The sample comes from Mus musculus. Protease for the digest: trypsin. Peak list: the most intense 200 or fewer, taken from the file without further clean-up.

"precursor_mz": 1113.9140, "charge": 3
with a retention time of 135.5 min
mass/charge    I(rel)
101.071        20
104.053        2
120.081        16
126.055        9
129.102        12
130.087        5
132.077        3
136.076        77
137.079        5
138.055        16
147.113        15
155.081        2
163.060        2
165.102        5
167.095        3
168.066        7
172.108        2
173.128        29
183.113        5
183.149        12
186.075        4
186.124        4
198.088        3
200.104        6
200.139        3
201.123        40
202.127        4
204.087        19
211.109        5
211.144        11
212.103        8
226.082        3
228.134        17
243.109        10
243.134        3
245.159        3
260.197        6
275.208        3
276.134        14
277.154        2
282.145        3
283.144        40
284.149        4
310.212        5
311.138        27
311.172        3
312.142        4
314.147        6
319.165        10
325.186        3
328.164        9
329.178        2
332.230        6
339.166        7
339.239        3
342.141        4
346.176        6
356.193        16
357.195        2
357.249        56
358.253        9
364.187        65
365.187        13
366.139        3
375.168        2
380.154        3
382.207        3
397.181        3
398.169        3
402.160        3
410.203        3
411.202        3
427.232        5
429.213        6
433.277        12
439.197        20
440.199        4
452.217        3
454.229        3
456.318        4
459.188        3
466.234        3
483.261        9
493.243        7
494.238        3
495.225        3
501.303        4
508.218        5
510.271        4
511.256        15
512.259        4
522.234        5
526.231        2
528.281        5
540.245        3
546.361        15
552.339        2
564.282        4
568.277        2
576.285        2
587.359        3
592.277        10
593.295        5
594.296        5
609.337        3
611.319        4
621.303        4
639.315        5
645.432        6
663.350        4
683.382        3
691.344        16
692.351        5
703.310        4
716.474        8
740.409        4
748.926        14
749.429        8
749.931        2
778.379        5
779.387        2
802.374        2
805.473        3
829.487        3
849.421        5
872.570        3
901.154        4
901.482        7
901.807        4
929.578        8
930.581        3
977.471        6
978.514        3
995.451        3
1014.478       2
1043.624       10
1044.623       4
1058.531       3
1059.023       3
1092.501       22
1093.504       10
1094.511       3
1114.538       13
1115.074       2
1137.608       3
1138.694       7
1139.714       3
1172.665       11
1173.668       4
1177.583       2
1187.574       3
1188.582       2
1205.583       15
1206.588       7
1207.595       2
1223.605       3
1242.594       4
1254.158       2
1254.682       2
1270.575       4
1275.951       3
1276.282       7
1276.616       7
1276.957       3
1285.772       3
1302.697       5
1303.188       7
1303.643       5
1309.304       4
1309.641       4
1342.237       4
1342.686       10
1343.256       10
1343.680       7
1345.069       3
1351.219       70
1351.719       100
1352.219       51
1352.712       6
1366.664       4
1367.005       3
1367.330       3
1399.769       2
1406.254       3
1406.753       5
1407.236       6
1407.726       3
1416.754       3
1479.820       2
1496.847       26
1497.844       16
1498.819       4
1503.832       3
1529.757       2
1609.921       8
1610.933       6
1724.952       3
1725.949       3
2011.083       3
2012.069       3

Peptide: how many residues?
The peptide is 31 residues long.

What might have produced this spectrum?
  SIYFQPPSFYVSAQDLPNIENGGVAVLTGKK	99%

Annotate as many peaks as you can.
1351.719 [y26++ iso1], 136.076 [imm(Y)], 1351.219 [y26++], 364.187 [b3], 1352.219 [y26++ iso2], 201.123 [b2], 283.144 [int. YF-CO], 173.128 [a2], 311.138 [int. YF], 1496.847 [y15], 439.197 [int. YFQ], 101.071 [imm(Q)], 228.134 [int. NI], 1497.844 [y15 iso1], 120.081 [imm(F)], 691.344 [int. PPSFYV], 511.256 [b4], 546.361 [y5], 147.113 [y1], 276.134 [int. FQ], 748.926 [y15++], 365.187 [b3 iso1], 183.149 [int. LP-CO], 129.102 [y1-H2O], 433.277 [y4], 1172.665 [y12], 211.144 [int. LP], 1043.624 [y11], 592.277 [int. PPSFY], 328.164 [int. NGGV], 483.261 [a4], 212.103 [int. PN], 749.429 [y15++ iso1], 1609.921 [y16], 716.474 [y7], 929.578 [y10], 1303.188 [y25++ iso1], 493.243 [b4-H2O], 1352.712 [y26++ iso3], 1610.933 [y16 iso1], 332.230 [y3], 645.432 [y6], 346.176 [b3-H2O], 429.213 [int. PPSF], 200.104 [int. AQ], 130.087 [y1-NH3], 183.113 [b2-H2O], 137.079 [imm(Y) iso1], 692.351 [int. PPSFYV iso1], 639.315 [b5], 594.296 [int. PSFYV], 1302.697 [y25++], 1173.668 [y12 iso1], 621.303 [b5-H2O], 284.149 [int. YF-CO iso1], 512.259 [b4 iso1], 611.319 [a5], 312.142 [int. YF iso1], 1044.623 [y11 iso1], 440.199 [int. YFQ iso1], 202.127 [b2 iso1], 186.124 [int. GK], 740.409 [y15-NH3++], 454.229 [int. QDLP], 2011.083 [y20], 325.186 [int. LPN], 398.169 [int. SFY], 1724.952 [y17], 282.145 [int. PPS], 200.139 [int. NI-CO], 410.203 [int. QPPS], 402.160 [int. SAQD], 243.134 [int. IE], 805.473 [y16++], 930.581 [y10 iso1], 1725.949 [y17 iso1], 495.225 [int. PSFY], 275.208 [y2], 568.277 [int. PNIEN], 749.931 [y15++ iso2], 277.154 [int. IY], 172.108 [int. AQ-CO], 1479.820 [y15-NH3], 1254.158 [y24++]

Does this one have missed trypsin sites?
Missed cleavages: 1; C-terminal to K30.

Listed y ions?
y1, y2, y3, y4, y5, y6, y7, y10, y11, y12, y15, y16, y17, y20, y24, y25 and y26.